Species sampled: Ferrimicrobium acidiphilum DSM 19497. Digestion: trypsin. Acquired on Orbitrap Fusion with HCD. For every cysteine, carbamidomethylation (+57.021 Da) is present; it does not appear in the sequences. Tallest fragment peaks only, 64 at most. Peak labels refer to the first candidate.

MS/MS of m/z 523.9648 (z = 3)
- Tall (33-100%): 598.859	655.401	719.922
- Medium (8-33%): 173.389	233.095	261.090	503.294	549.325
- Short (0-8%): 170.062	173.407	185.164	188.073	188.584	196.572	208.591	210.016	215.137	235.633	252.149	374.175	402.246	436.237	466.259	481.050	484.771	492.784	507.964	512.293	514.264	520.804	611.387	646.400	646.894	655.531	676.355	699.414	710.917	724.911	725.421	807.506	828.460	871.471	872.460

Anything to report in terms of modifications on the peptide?
No modification to report.

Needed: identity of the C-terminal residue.
Arginine, R.

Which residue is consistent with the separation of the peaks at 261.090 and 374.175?
The difference is 113.085, which corresponds to leucine or isoleucine (L/I), residue mass 113.084.

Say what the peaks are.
{"y4": 402.246, "y5 +T": 503.294, "y5++": 252.149, "y7 +PV": 699.414, "y8 +E": 828.460, "y9++ +R": 492.784, "y10++ +L": 549.325, "y11++ +V": 598.859, "y12++ +L": 655.401, "y13++ +E": 719.922, "b2 +ME": 261.090, "b3 +L": 374.175, "b7": 871.471, "b7++": 436.237, "y12-H2O++": 646.400, "y12-NH3++": 646.894, "y13-H2O++": 710.917, "a2": 233.095}

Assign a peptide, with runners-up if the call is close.
1) MELVLREPVTGLGR (high, 99%)

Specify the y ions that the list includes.
y4, y5, y7, y8, y9, y10, y11, y12 and y13.

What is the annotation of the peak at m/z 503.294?
m/z 503.294 is due to y5, that is, the last 5 residues (TGLGR), charge 1+.